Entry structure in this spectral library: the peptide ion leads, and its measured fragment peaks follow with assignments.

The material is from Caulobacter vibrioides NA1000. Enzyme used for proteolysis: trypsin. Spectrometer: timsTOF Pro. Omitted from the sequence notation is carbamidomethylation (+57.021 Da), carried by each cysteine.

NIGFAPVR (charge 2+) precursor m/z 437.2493
229.132 / 1; 285.157 / 2 = b3; 300.190 / 1; 328.166 / 1; 328.680 / 1;
329.222 / 2; 341.805 / 3; 354.215 / 7 = y3-NH3; 371.240 / 8 = y3; 386.221 / 1;
425.237 / 1; 425.255 / 2 = y4-NH3; 428.738 / 2 = prec-NH3^2; 442.275 / 8 = y4; 589.341 / 17 = y5;
629.343 / 2 = y6-NH3; 646.339 / 3; 646.365 / 100 = y6; 646.402 / 1; 656.345 / 1;
759.463 / 2 = y7; 769.434 / 22
Reliability: 99%

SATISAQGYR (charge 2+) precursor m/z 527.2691
242.110 / 4 = b3-H2O; 260.122 / 14 = b3; 262.134 / 2; 266.110 / 2; 268.160 / 2;
276.130 / 2; 319.185 / 2; 320.130 / 2; 337.134 / 2; 345.212 / 3;
349.119 / 2; 355.199 / 8 = b4-H2O; 366.181 / 2; 382.171 / 4; 395.203 / 3 = y3;
401.216 / 2; 408.701 / 2; 409.207 / 2; 413.076 / 2; 430.180 / 3;
431.177 / 2; 431.223 / 2; 431.710 / 2; 442.186 / 2; 442.236 / 3 = b5-H2O;
448.126 / 2; 448.177 / 2; 452.212 / 2; 461.115 / 2; 490.194 / 2;
494.241 / 2; 495.234 / 2; 502.466 / 2; 511.251 / 2; 517.763 / 2;
518.260 / 11 = prec-H2O^2; 518.779 / 3; 523.264 / 8 = y4; 529.251 / 2; 547.219 / 2;
594.301 / 18 = y5; 595.296 / 5; 603.271 / 2; 611.207 / 2; 663.310 / 2;
663.324 / 4 = y6-H2O; 665.314 / 2; 679.336 / 4; 680.344 / 5; 680.364 / 2;
681.331 / 100 = y6; 728.089 / 2; 750.374 / 2; 766.379 / 40; 793.357 / 3;
794.417 / 31 = y7; 795.439 / 2; 877.453 / 12 = y8-H2O; 879.458 / 17; 883.465 / 2;
889.415 / 2; 895.455 / 17 = y8; 991.482 / 4; 999.430 / 2
Reliability: 99%

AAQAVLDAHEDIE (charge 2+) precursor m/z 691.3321
271.137 / 23 = b3; 299.131 / 5; 325.182 / 4; 342.176 / 37 = b4; 342.183 / 27;
395.221 / 11; 398.199 / 4; 413.249 / 13 = a5; 437.212 / 7 = int. LDAH; 441.245 / 37 = b5;
453.169 / 5 = int. DAHE; 490.227 / 11; 495.215 / 5 = int. HEDI; 537.760 / 6; 554.330 / 16 = b6;
561.261 / 13 = b11^2; 566.259 / 5; 568.203 / 8; 569.199 / 9; 603.808 / 6;
620.296 / 8 = y11^2; 620.796 / 14; 621.323 / 12; 642.269 / 19 = y5; 653.283 / 5;
665.321 / 5; 669.353 / 6 = b7; 673.817 / 4; 681.282 / 33; 682.326 / 4 = prec-H2O^2;
713.307 / 20 = y6; 736.364 / 8; 740.396 / 4 = b8; 766.362 / 5; 766.375 / 5;
780.346 / 13; 794.369 / 12; 810.325 / 6 = y7-H2O; 828.336 / 53 = y7; 846.382 / 5;
851.387 / 11; 893.427 / 15; 923.410 / 5 = y8-H2O; 941.422 / 100 = y8; 942.398 / 8;
961.436 / 7; 962.424 / 16; 964.453 / 10; 964.472 / 9; 975.013 / 4;
1040.488 / 77 = y9; 1047.518 / 7; 1075.526 / 12; 1093.513 / 7 = y10-H2O; 1103.507 / 8 = b11-H2O;
1111.522 / 65 = y10; 1121.518 / 37 = b11; 1221.571 / 37 = y11-H2O; 1234.603 / 10 = b12; 1320.609 / 5;
1364.649 / 6; 1381.674 / 14; 1542.814 / 5; 2823.135 / 4
Reliability: 99%